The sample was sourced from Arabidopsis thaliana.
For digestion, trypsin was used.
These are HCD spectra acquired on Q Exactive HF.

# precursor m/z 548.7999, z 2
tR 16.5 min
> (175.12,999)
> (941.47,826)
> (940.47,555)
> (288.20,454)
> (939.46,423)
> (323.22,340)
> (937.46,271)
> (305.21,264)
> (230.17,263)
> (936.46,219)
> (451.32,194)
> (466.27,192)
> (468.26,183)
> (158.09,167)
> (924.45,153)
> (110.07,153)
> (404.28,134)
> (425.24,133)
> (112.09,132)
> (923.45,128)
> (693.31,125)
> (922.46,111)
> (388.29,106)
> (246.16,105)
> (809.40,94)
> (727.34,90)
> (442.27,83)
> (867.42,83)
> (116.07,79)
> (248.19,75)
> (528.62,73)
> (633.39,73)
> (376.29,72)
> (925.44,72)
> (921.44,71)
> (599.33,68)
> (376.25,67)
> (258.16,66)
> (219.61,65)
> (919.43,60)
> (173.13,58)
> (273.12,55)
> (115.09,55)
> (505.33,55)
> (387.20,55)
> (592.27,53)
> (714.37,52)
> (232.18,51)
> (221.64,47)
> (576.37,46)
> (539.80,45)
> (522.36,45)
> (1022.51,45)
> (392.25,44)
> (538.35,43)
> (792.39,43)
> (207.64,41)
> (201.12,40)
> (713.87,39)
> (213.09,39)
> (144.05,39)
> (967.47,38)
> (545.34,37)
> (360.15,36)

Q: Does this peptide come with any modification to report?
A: Yes, it is modified: a TMTpro tag on the N-terminus.

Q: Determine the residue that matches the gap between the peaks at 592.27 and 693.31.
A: A gap of 101.04 fits threonine (T), residue mass 101.05.

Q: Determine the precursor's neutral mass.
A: Computed: 1095.585 Da. Method: (m/z − 1.00728) × 2.

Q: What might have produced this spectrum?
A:
1) (tmtpro)-VTAGSSDR, 0.98

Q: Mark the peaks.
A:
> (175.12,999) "y1"
> (941.47,826) "unassigned"
> (940.47,555) "unassigned"
> (288.20,454) "unassigned"
> (939.46,423) "unassigned"
> (323.22,340) "unassigned"
> (937.46,271) "unassigned"
> (305.21,264) "cleaved tag"
> (230.17,263) "unassigned"
> (936.46,219) "unassigned"
> (451.32,194) "unassigned"
> (466.27,192) "unassigned"
> (468.26,183) "unassigned"
> (158.09,167) "y1-NH3"
> (924.45,153) "unassigned"
> (110.07,153) "unassigned"
> (404.28,134) "b1"
> (425.24,133) "unassigned"
> (112.09,132) "immonium R-NH3"
> (923.45,128) "unassigned"
> (693.31,125) "y7"
> (922.46,111) "unassigned"
> (388.29,106) "unassigned"
> (246.16,105) "unassigned"
> (809.40,94) "unassigned"
> (727.34,90) "unassigned"
> (442.27,83) "unassigned"
> (867.42,83) "unassigned"
> (116.07,79) "unassigned"
> (248.19,75) "unassigned"
> (528.62,73) "unassigned"
> (633.39,73) "b4"
> (376.29,72) "a1"
> (925.44,72) "unassigned"
> (921.44,71) "unassigned"
> (599.33,68) "unassigned"
> (376.25,67) "unassigned"
> (258.16,66) "unassigned"
> (219.61,65) "unassigned"
> (919.43,60) "unassigned"
> (173.13,58) "unassigned"
> (273.12,55) "y2-NH3"
> (115.09,55) "unassigned"
> (505.33,55) "b2"
> (387.20,55) "unassigned"
> (592.27,53) "y6"
> (714.37,52) "unassigned"
> (232.18,51) "unassigned"
> (221.64,47) "unassigned"
> (576.37,46) "b3"
> (539.80,45) "precursor-H2O 2+"
> (522.36,45) "unassigned"
> (1022.51,45) "unassigned"
> (392.25,44) "unassigned"
> (538.35,43) "unassigned"
> (792.39,43) "unassigned"
> (207.64,41) "unassigned"
> (201.12,40) "unassigned"
> (713.87,39) "unassigned"
> (213.09,39) "unassigned"
> (144.05,39) "unassigned"
> (967.47,38) "unassigned"
> (545.34,37) "unassigned"
> (360.15,36) "y3-NH3"